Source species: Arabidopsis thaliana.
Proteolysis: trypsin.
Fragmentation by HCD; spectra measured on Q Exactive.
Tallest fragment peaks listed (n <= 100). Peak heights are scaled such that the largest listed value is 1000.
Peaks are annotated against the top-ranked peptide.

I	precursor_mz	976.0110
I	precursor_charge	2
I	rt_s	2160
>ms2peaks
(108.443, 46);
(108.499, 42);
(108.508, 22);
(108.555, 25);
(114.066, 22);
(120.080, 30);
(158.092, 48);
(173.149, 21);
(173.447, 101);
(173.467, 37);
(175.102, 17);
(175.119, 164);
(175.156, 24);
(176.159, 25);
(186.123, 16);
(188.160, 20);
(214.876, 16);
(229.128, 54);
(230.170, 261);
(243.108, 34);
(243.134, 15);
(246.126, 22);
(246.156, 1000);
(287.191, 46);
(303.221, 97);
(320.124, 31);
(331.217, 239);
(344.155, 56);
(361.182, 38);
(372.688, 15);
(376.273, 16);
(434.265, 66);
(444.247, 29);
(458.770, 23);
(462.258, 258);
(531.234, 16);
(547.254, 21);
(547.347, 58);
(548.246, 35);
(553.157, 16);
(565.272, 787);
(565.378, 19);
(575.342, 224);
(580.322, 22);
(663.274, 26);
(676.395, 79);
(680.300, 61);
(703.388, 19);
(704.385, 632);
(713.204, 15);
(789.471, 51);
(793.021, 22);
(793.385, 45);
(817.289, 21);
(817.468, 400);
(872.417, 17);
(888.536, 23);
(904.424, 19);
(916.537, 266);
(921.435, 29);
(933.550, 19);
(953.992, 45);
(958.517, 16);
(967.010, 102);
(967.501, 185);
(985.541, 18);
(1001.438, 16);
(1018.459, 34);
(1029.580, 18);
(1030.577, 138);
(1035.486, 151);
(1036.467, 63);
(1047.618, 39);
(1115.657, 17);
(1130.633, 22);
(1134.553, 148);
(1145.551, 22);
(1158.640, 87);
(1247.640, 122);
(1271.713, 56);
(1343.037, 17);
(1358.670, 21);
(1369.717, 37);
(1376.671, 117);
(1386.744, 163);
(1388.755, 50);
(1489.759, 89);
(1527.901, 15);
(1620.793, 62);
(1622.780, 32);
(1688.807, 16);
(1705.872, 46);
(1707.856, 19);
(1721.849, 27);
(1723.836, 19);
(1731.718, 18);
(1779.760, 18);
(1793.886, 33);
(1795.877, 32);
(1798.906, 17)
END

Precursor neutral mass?
The m/z less the proton mass (1.00728), all multiplied by 2, is 1950.007 Da.

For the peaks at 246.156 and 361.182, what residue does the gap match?
Measured gap 115.026 versus residue mass 115.027: a match to aspartate (D).

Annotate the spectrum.
175.119: y1, 246.156: y2, 361.182: y3, 565.272: y5, 680.300: y6, 793.385: y7, 921.435: y8, 1035.486: y9, 1134.553: y10, 1247.640: y11, 1376.671: y12, 1489.759: y13, 1620.793: y14, 331.217: b1, 462.258: b2, 575.342: b3, 704.385: b4, 817.468: b5, 916.537: b6, 1030.577: b7, 1158.640: b8, 1271.713: b9, 1386.744: b10, 1705.872: b13, 158.092: y1-NH3, 229.128: y2-NH3, 344.155: y3-NH3, 548.246: y5-NH3, 663.274: y6-NH3, 904.424: y8-NH3, 1018.459: y9-NH3, 1358.670: y12-H2O, 444.247: b2-H2O, 1369.717: b10-NH3, 303.221: a1, 434.265: a2, 547.347: a3, 789.471: a5, 888.536: a6, 967.010: parent-H2O 2+, 967.501: parent-NH3 2+, 243.108: NQ internal, 243.134: LE internal, 320.124: DGF internal, 120.080: imm(F), 230.170: cleaved tag

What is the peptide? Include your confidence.
1) (tmt)-TMLEIVNQLDGFDAR | 0.99

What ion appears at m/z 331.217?
It is b1 at m/z 331.217: the first residue (T), charge 1+.

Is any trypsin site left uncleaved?
None.